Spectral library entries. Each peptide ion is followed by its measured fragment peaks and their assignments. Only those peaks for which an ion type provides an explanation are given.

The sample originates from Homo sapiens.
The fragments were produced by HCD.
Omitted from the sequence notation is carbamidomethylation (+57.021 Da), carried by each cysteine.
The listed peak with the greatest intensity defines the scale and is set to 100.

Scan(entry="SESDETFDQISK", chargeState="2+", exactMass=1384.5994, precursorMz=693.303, m_z=np.array([101.071,102.055,120.081,129.102,130.086,147.112,173.128,175.071,183.112,189.087,199.071,201.124,203.066,214.155,217.082,234.144,242.149,244.093,245.076,286.104,304.112,314.097,332.109,347.228,391.162,401.129,419.140,433.156,458.263,475.288,492.208,530.172,573.281,576.258,590.313,684.297,737.384,820.420,838.427,949.459,967.473,1082.497,1151.530,1152.507,1169.530]), h=np.array([15,9,19,31,11,18,3,3,7,100,8,3,15,3,88,36,8,6,6,7,12,3,8,13,9,6,5,3,9,16,7,6,3,6,26,5,39,3,58,10,29,26,10,8,85]), assignment=["Q immonium","E immonium","F immonium","y1-18","y1-17","y1","int IS-28","int SD-28","int IS-18","a2","b2-18","int IS","int SD","int QI-28","b2","y2","int QI","int DQ","int DE","b3-18","b3","int ESD-18","int ESD","y3","int FDQ","b4-18","b4","int SDET","y4-17","y4","int TFDQ","b5-18","y5-17","y10-18(2+)","y5","precursor-18(2+)","y6","y7-18","y7","y8-18","y8","y9","y10-18","y10-17","y10"])
P(correct): 99%

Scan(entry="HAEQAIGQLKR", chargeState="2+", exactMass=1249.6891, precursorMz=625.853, m_z=np.array([110.072,175.119,181.109,209.104,320.137,466.209,537.248,601.381,617.334,650.332,714.467,785.504,913.561,1042.610,1113.642]), h=np.array([48,26,24,100,45,10,7,50,6,9,29,30,43,82,45]), assignment=["H immonium","y1","a2","b2","b3-18","b4","b5","y5","precursor-17(2+)","b6","y6","y7","y8","y9","y10"])
P(correct): 99%

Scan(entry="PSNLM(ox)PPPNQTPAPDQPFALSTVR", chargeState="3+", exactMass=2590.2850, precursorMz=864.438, m_z=np.array([120.081,185.093,213.086,230.112,281.124,299.135,309.153,341.146,384.223,395.191,406.211,412.220,437.215,462.267,495.257,500.781,534.263,542.231,559.256,575.353,615.826,635.314,646.381,793.451,890.506,968.500,1000.542,1008.030,1017.030,1018.562,1230.640,1398.740]), h=np.array([6,9,11,7,13,43,7,26,28,7,11,50,9,31,32,9,16,10,41,8,33,12,23,9,100,34,9,10,66,29,32,44]), assignment=["F immonium","b2","int PD","int QT","b3-18","b3","int PPN","int PDQ","a4","b4-17","int PPPN","b4","int PPNQ","y4","b5-64","y9-18(2+)","int PPPNQ","b5-17","b5","y5","y11(2+)","int PPPNQT","y6","y7","y8","y18(2+)","y9-18","y19-18(2+)","y19(2+)","y9","y11","y13"])
P(correct): 99%

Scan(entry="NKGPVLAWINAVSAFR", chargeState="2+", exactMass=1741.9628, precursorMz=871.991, m_z=np.array([120.081,127.088,155.081,159.092,169.134,175.119,197.128,225.134,226.119,243.145,254.150,282.155,283.139,300.166,305.160,310.212,367.233,381.249,382.246,479.265,480.256,496.290,579.327,581.378,592.351,609.372,624.352,650.363,680.413,764.405,814.971,863.474,863.973,877.487,1063.568,1134.604,1247.694,1346.749,1443.815,1483.796,1500.831,1501.836]), h=np.array([14,7,13,11,18,14,14,8,36,28,14,11,8,22,3,4,4,3,3,3,20,9,8,3,4,13,5,15,13,45,9,4,7,59,95,100,45,7,47,3,61,64]), assignment=["F immonium","int GP-28","int GP","W immonium","int PV-28","y1","int PV","b2-18","b2-17","b2","int GPV","b3-18","b3-17","b3","y2-17","int PVL","int GPVL","int PVLA","int KGPV","b5-17","y4","b5","y5","a6","b6-17","b6","y11(2+)","y6","b7","y7","y15(2+)","precursor-17(2+)","precursor-17(2+) 13C","y8","y9","y10","y11","y12","y13","y14-17","y14","y14 13C"])
P(correct): 99%